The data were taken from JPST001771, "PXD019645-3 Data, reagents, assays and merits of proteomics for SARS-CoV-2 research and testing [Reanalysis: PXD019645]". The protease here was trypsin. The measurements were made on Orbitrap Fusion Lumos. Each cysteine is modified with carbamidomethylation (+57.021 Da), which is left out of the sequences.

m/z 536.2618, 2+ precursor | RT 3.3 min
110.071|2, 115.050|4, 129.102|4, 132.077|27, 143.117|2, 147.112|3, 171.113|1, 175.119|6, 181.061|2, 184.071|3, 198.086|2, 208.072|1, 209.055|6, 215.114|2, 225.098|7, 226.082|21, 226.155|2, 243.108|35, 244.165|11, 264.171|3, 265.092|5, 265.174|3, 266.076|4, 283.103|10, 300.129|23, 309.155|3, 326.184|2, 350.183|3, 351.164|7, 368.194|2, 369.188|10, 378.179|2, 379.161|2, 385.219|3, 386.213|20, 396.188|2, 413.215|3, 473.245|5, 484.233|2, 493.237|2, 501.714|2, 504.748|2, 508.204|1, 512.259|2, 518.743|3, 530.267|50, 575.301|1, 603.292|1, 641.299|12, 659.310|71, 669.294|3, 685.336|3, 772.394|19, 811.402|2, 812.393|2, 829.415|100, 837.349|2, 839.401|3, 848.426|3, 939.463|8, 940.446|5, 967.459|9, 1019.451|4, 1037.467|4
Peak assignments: 175.119 (y1 +R), 386.213 (y4 +PGG), 473.245 (y5 +S), 530.267 (y6 +G), 659.310 (y7 +E), 772.394 (y8 +I), 829.415 (y9 +G), 243.108 (b2 +NQ), 300.129 (b3 +G), 413.215 (b4 +I), 369.188 (y4-NH3), 512.259 (y6-H2O), 641.299 (y7-H2O), 811.402 (y9-H2O), 812.393 (y9-NH3), 939.463 (y10-H2O), 940.446 (y10-NH3), 225.098 (b2-H2O), 226.082 (b2-NH3), 283.103 (b3-NH3), 396.188 (b4-NH3), 215.114 (a2), 385.219 (a4), 115.050 (int GG), 143.117 (int GI-CO), 171.113 (int GI)
Proposed peptide: NQGIEGSPGGR
Probability correct: 0.99
Elemental formula: C42H70N16O17
Explained intensity: 75%
Order taken from the database: N1-Q2, P8-G10